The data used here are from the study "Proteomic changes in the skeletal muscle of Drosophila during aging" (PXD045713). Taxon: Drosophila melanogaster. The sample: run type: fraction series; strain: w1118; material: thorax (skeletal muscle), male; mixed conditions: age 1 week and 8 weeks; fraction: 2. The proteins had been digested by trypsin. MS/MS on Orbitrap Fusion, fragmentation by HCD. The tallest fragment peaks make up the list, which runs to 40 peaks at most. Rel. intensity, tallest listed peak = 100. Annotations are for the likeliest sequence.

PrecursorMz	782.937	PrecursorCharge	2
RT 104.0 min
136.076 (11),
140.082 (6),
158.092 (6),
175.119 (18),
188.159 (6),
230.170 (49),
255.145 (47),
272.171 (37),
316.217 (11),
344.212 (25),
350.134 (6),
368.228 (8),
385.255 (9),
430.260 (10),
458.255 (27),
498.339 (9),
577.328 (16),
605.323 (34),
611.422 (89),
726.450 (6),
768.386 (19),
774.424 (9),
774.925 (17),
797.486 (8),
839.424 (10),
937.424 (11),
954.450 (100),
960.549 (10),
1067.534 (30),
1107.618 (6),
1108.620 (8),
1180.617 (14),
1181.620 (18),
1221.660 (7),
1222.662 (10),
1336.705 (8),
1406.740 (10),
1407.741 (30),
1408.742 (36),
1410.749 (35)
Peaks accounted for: 136.076 [Imm-Y]; 158.092 [y1-NH3]; 175.119 [y1]; 230.170 [cleaved tag]; 255.145 [y2-NH3]; 272.171 [y2]; 316.217 [a1]; 344.212 [b1]; 350.134 [internal YAD]; 368.228 [y3-NH3]; 385.255 [y3]; 430.260 [a2]; 458.255 [b2]; 498.339 [y4]; 577.328 [a3]; 605.323 [b3]; 611.422 [y5]; 726.450 [y6]; 768.386 [b4]; 774.424 [parent-NH3^2]; 797.486 [y7]; 839.424 [b5]; 937.424 [b6-NH3]; 954.450 [b6]; 960.549 [y8]; 1067.534 [b7]; 1107.618 [y9]; 1108.620 [y9 isotope]; 1180.617 [b8]; 1181.620 [b8 isotope]; 1221.660 [y10]; 1222.662 [y10 isotope]
Proposed peptide: (+229.16)-NNFYADILLPR
Assignment confidence: 0.99
Modifications: a TMT 6/10/11-plex tag on the N-terminus
Chemical formula: C70[13C]4H114N17[15N]O19
Bond coverage: 10 of 10
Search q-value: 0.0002
Order not shown by the fragments: none